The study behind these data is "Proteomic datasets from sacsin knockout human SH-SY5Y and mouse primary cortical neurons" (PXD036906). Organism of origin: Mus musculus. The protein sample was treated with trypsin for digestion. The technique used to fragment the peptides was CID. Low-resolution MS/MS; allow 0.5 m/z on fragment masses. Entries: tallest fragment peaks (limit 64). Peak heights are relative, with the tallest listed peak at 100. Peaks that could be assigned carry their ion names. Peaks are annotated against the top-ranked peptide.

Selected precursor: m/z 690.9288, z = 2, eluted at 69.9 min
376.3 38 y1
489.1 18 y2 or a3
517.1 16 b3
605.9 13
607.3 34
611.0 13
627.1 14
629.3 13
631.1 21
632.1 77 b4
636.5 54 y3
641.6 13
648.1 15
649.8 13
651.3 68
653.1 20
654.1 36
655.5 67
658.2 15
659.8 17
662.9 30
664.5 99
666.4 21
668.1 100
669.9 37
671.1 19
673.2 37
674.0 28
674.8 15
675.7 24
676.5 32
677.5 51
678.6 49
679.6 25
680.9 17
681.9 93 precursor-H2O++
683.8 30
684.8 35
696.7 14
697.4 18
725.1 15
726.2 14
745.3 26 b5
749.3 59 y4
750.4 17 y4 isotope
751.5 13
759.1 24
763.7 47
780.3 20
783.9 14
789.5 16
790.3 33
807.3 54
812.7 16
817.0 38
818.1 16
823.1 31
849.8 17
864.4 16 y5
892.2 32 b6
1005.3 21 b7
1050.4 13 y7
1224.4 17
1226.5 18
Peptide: (tmt)-TSVDIFIK(tmt), 99%
Modifications: a TMT 6/10/11-plex tag on the N-terminus and a TMT 6/10/11-plex tag on K8 | Calculated mass: 1379.8430 Da | Precursor error: +0.0 ppm | Explained intensity: 25% | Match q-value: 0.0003 | Protein: CD109 antigen (Cd109, Q8R422) | Taxon: Mus musculus | Order taken from the database: S2-V3